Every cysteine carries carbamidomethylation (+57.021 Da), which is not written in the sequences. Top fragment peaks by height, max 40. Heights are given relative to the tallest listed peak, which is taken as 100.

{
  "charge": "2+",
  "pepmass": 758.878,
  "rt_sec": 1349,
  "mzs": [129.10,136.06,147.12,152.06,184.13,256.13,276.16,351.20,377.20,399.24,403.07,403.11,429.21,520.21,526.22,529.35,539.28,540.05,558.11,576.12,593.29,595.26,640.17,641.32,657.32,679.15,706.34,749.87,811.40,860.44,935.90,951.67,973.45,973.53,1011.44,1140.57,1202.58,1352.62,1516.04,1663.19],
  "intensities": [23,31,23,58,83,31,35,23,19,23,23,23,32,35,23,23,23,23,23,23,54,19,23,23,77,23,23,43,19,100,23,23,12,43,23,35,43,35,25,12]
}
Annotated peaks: y1 +K = 147.12 | y2 +E = 276.16 | y3 +T = 377.20 | y5 +TD = 593.29 | y6 +L = 706.34 | y8 +PG = 860.44 | y9 +L = 973.53 | y11 +ND = 1202.58 | b4 = 429.21 | b6 +DL = 657.32 | b8 +PG = 811.40 | b11 +LTD = 1140.57 | b5-H2O = 526.22 | b13-H2O = 1352.62 | precursor-H2O 2+ = 749.87
Interpretation: KGENDLPGLTDTEK - 0.90
Modifications: none
Chemical formula: C63H105N17O26
Matched intensity: 47%
Backbone bonds with an ion: 9 of 13
Precursor neutral mass: 1515.741 Da

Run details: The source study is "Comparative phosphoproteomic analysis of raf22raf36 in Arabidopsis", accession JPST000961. Sample: Arabidopsis thaliana. Phosphopeptide-enriched protein digests from Arabidopsis plants analysed by LC-MS/MS on a TripleTOF 5600. The protease here was trypsin. Spectra from TripleTOF 5600.